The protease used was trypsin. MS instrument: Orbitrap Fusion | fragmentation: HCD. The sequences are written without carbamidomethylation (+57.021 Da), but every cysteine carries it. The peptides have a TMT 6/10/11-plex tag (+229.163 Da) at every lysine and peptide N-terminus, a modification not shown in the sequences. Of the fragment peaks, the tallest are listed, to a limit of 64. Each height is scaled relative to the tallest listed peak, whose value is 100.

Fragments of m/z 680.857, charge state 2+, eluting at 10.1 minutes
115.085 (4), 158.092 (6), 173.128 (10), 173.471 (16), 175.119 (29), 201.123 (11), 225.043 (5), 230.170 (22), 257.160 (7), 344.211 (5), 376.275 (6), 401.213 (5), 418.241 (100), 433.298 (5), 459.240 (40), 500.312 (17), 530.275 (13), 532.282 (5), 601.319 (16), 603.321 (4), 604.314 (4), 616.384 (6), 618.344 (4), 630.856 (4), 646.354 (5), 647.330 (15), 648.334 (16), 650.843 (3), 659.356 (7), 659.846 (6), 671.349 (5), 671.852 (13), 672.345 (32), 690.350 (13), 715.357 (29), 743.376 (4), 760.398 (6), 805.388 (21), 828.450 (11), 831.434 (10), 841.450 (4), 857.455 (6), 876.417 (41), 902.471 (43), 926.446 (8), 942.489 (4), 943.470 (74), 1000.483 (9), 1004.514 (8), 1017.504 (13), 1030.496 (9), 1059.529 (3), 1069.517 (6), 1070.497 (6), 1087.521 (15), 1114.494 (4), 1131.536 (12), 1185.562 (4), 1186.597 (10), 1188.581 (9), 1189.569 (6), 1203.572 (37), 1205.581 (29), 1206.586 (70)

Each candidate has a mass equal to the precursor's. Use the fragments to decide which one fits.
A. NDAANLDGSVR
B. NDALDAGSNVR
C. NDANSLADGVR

Select A (NDAANLDGSVR). The counts of b and y ions that match are 17 for A, 11 for B and 10 for C.

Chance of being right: 99%
What each peak is:
- 158.092: y1-NH3
- 175.119: y1
- 230.170: whole tag
- 257.160: y2-NH3
- 344.211: b1
- 401.213: y4-NH3
- 418.241: y4
- 459.240: b2
- 530.275: b3
- 601.319: b4
- 646.354: y6
- 671.852: parent-H2O++
- 672.345: parent-NH3++
- 715.357: b5
- 743.376: y7-NH3
- 760.398: y7
- 828.450: b6
- 831.434: y8
- 902.471: y9
- 926.446: b7-NH3
- 943.470: b7
- 1000.483: b8
- 1017.504: y10
- 1059.529: a9
- 1069.517: b9-H2O
- 1070.497: b9-NH3
- 1087.521: b9
- 1186.597: b10